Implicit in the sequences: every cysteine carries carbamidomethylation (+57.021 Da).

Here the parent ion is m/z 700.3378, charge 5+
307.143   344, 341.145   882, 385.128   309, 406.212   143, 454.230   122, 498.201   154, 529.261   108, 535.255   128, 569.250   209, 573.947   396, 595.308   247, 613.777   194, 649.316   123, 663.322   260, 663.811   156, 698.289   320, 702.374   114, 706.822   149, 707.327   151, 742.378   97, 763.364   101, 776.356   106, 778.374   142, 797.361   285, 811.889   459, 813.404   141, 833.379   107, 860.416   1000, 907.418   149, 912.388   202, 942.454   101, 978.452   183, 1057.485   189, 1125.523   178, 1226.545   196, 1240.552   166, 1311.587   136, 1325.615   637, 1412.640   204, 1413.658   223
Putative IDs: {"SHCIAEVDKDAVPENLPPLTADFAEDKEVCK": "99%"}
PTMs: only the fixed ones
Calculated monoisotopic mass: 3496.6490 Da
Error: +1.0 ppm
Explained intensity: 82%
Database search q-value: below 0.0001
Matched peaks: y2 = 307.143 | int(PEN) = 341.145 | b3 = 385.128 | y3 = 406.212 | int(PENL) = 454.230 | y4 = 535.255 | b5 = 569.250 | y15³⁺ = 573.947 | int(PPLTAD) = 595.308 | b11²⁺ = 613.777 | b6 = 698.289 | y12²⁺ = 706.822 | y12²⁺ iso1 = 707.327 | y13²⁺ = 763.364 | b14²⁺ = 776.356 | y6 = 778.374 | b7 = 797.361 | y14²⁺ = 811.889 | b15²⁺ = 833.379 | y15²⁺ = 860.416 | y7 = 907.418 | b8 = 912.388 | y8 = 978.452 | y9 = 1125.523 | b11 = 1226.545 | y10 = 1240.552 | y11 = 1311.587 | b12 = 1325.615 | y12 = 1412.640

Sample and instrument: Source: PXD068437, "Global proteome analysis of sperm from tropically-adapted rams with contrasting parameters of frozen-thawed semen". Sampled organism(s): Ovis aries. The sample: strain: hair sheep. Proteins were subjected to digestion with trypsin. Data acquired on Q Exactive Plus.